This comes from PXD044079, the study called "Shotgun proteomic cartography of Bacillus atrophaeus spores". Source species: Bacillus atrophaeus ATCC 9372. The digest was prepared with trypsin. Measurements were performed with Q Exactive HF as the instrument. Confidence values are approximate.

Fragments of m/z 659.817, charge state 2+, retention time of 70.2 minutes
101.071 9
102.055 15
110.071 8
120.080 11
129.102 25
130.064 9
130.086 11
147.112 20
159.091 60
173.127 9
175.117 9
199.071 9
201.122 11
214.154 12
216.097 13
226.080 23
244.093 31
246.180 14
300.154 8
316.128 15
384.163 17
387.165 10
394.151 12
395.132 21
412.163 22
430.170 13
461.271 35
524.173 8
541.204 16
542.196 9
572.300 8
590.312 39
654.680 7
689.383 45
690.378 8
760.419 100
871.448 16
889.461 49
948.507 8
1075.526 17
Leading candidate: ENWEAVESQVK
Confidence: 0.99
Modified residues: none
Matched intensity: 77%
Bonds covered: 8 of 10
Organism: Bacillus atrophaeus
Measured neutral mass: 1317.619 Da
Order not fixed by the main ion series: E1-N2, S8-Q9
Ions assigned:
immonium Q 101.071
a1+ 102.055
y1-H2O+ 129.102
y1-NH3+ 130.086
y1+ 147.112
immonium W 159.091
a2+ 216.097
b2-H2O+ 226.080
b2+ 244.093
y2+ 246.180
EAV internal 300.154
WE internal 316.128
WEA internal 387.165
b3-H2O+ 412.163
b3+ 430.170
y4+ 461.271
b4-H2O+ 541.204
y5-H2O+ 572.300
y5+ 590.312
y6+ 689.383
y7+ 760.419
y8-H2O+ 871.448
y8+ 889.461